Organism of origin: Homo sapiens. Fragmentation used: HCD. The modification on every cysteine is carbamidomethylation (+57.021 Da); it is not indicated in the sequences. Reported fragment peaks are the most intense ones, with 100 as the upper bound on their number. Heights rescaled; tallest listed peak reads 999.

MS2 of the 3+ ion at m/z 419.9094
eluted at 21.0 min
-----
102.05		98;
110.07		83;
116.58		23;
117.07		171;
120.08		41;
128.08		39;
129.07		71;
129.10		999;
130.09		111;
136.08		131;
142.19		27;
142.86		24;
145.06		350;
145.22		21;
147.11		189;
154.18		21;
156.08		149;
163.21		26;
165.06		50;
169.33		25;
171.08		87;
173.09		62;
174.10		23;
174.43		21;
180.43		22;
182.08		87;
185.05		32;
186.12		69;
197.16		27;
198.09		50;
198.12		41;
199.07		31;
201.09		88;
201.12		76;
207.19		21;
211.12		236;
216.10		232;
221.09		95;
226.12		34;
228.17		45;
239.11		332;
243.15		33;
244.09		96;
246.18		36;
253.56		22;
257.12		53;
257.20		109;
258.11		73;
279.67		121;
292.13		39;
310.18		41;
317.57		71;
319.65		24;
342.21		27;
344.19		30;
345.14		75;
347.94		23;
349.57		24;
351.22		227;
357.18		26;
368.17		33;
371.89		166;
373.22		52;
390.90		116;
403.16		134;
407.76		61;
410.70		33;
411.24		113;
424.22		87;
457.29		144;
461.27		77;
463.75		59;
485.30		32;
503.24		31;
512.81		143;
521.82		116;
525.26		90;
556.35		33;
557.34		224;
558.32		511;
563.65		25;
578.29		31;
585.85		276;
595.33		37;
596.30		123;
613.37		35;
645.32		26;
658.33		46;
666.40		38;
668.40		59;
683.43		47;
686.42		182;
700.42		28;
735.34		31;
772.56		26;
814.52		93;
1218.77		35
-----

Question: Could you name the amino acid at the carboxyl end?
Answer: K (lysine).

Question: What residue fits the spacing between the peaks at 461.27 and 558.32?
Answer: For a gap of 97.05, the match is proline (P), with residue mass 97.05.

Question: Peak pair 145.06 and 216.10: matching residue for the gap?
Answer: The separation is 71.04, consistent with alanine (A) at residue mass 71.04.

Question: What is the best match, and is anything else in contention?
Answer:
1. SGAEVKKPGASVK - 0.99

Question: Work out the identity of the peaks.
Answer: 147.11 y1, 246.18 y2, 461.27 y5, 558.32 y6, 279.67 y6++, 686.42 y7, 814.52 y8, 407.76 y8++, 457.29 y9++, 521.82 y10++, 557.34 y11++, 371.89 y11+++, 585.85 y12++, 390.90 y12+++, 145.06 b2, 216.10 b3, 345.14 b4, 129.10 y1-H2O, 130.09 y1-NH3, 228.17 y2-H2O, 668.40 y7-H2O, 512.81 y10-H2O++, 198.09 b3-H2O, 117.07 a2, 226.12 int(PGA), 258.11 int(GAE), 485.30 int(EVKK), 102.05 imm E